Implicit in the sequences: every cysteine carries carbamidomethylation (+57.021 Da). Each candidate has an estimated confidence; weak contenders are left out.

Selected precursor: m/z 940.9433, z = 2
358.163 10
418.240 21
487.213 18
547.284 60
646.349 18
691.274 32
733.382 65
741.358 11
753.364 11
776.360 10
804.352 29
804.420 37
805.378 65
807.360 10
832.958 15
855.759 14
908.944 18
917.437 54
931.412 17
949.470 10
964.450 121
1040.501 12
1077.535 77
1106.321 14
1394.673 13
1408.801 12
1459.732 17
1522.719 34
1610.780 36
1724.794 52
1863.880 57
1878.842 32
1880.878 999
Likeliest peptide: GVDSQGM[Oxidation]LLCASVEGVSR, very high, 99%
Monoisotopic mass: 1879.8768 Da
Explained intensity: 87%
Cleavages seen: 12 of 17
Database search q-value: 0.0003
Protein: Tyrosine--tRNA ligase, cytoplasmic (Yars1, Q91WQ3)
Species: Mus musculus
Observed mass: 1879.872 Da
Order not shown by the fragments: G1-V2, G6-M7, G15-R18
Annotated peaks: 1880.878 -> precursor | 964.450 -> y9 | 1077.535 -> y10 | 805.378 -> y15^2+ | 733.382 -> y7 | 547.284 -> y5 | 917.437 -> b9 | 1724.794 -> y16 | 804.420 -> y8 | 1522.719 -> y14 | 691.274 -> b7 | 804.352 -> b8 | 418.240 -> y4 | 908.944 -> precursor-CH4SO^2+ | 646.349 -> y6 | 487.213 -> b5 | 1394.673 -> y13 | 753.364 -> y14-NH3^2+ | 776.360 -> a8

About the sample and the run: The specimen is from Mus musculus. Recorded for this sample: treatment: proximity-dependent biotinylation of Lima1 interactors; extract: anti-biotin antibody enrichment of biotinylated peptides. Protease: trypsin. These spectra were measured on timsTOF Pro. Fragments with a clear isotope pattern were recalculated as singly charged ions.